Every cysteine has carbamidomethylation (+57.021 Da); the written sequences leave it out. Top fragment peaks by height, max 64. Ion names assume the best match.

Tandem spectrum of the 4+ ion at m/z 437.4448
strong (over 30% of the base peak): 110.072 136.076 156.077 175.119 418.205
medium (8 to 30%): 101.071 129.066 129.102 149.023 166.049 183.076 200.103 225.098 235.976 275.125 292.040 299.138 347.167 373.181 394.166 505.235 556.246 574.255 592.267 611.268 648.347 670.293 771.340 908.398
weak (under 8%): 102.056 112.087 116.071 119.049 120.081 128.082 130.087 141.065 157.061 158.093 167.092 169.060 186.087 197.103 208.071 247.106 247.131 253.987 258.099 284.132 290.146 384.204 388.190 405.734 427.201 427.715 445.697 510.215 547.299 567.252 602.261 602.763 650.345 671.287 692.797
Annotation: 175.119 (y1) | 290.146 (y2) | 427.201 (y3) | 556.246 (y4) | 186.087 (y4+++) | 670.293 (y6) | 771.340 (y7) | 908.398 (y8) | 611.268 (y11++) | 692.797 (y12++) | 200.103 (b2) | 158.093 (y1-NH3) | 445.697 (y8-H2O++) | 510.215 (y9-NH3++) | 574.255 (y10-NH3++) | 602.261 (y11-H2O++) | 602.763 (y11-NH3++) | 183.076 (b2-NH3) | 101.071 (Q immonium) | 102.056 (E immonium) | 110.072 (H immonium) | 112.087 (R-NH3 immonium) | 136.076 (Y immonium)
Top hit: AQYYGQQHTGGEHDR
Posterior probability: 0.99
Elemental formula: C73H103N25O26 | Matched intensity: 49% | Bonds covered: 10 of 14 | Order not fixed by the main ion series: A1-Q2, G5-Q7

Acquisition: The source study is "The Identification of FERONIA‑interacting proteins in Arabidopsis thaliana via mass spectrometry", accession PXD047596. The sample comes from Arabidopsis thaliana. Protein cleavage by trypsin. MS/MS on Q Exactive HF-X, fragmentation by HCD.